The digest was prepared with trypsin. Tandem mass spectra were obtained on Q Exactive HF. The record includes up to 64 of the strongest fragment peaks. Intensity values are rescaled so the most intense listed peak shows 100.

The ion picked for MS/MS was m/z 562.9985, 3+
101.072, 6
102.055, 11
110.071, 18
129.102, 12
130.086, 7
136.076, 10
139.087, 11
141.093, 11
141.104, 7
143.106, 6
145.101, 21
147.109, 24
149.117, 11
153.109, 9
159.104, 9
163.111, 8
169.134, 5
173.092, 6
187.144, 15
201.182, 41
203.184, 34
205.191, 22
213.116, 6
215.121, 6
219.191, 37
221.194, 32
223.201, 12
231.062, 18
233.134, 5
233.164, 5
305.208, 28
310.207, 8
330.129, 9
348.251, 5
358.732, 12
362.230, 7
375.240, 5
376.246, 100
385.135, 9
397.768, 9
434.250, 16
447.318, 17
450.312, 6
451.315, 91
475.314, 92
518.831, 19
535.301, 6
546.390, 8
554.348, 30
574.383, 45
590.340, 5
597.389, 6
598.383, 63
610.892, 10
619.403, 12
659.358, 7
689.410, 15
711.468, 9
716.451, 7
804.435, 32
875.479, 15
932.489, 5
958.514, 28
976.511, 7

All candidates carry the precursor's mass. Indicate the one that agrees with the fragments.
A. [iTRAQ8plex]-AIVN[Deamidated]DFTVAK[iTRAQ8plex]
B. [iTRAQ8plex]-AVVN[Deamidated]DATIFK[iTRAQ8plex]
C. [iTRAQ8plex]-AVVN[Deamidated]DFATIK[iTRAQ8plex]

Choice B, [iTRAQ8plex]-AVVN[Deamidated]DATIFK[iTRAQ8plex].

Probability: 99%
What each peak is:
ion	m/z
internal AT	173.092
internal N[Deamidated]D	231.062
tag ion	305.208
internal VN[Deamidated]D	330.129
a1	348.251
b1	376.246
a2	447.318
y1	451.315
b2	475.314
a3	546.390
b3	574.383
y2	598.383
b4	689.410
y3	711.468
b5	804.435
b6	875.479
b7-H2O	958.514
b7	976.511